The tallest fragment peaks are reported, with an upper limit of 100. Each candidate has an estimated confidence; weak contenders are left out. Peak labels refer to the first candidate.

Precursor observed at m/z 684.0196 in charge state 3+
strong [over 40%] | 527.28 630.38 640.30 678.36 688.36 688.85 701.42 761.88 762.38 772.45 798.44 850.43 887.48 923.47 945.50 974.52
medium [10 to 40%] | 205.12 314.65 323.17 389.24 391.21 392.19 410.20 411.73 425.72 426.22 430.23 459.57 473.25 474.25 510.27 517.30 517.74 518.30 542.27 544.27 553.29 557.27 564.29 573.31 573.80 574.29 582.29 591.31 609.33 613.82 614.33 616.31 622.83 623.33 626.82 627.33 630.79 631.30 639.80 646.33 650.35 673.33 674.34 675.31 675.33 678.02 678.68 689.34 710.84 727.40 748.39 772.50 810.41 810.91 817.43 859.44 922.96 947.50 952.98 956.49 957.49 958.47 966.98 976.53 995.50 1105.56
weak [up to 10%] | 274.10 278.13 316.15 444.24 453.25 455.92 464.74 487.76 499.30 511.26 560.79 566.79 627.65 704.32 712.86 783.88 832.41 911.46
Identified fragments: y3 = 389.24, b7-NH3++ = 391.21, y8++ = 444.24, b8-NH3++ = 464.74, b8++ = 473.25, y9++ = 487.76, y4 = 517.30, y10-H2O++ = 544.27, y10++ = 553.29, b10++ = 582.29, y11++ = 626.82, y5 = 630.38, b11-H2O++ = 630.79, b11-NH3++ = 631.30, b11++ = 639.80, y17+++ = 646.33, b12++ = 675.33, parent-H2O+++ = 678.02, parent-NH3+++ = 678.36, y6 = 701.42, b13++ = 710.84, b6 = 727.40, y7 = 772.45, y14++ = 783.88, b7 = 798.44, y8 = 887.48, b8 = 945.50, y9-H2O = 956.49, y9-NH3 = 957.49, y9 = 974.52, y10 = 1105.56
Top hit: IKELNEAFMSDAALQIEK
Confidence: high
Other contenders: nothing close
Modifications: none
Theoretical neutral mass: 2049.0452 Da
Share of listed intensity explained: 34%
Bond coverage: 12 of 17
Protein: Histone H1 (CE91St7_31590, A0A076J7J6)
Neutral mass: 2049.037 Da

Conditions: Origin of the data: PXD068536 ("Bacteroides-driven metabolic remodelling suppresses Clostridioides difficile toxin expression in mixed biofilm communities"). Origin (species): Phocaeicola dorei CL02T00C15. The sample: strain: CL02T00C15; medium: SAB+ broth. Peptides were produced with trypsin as the protease. Mass spectrometer: timsTOF Pro.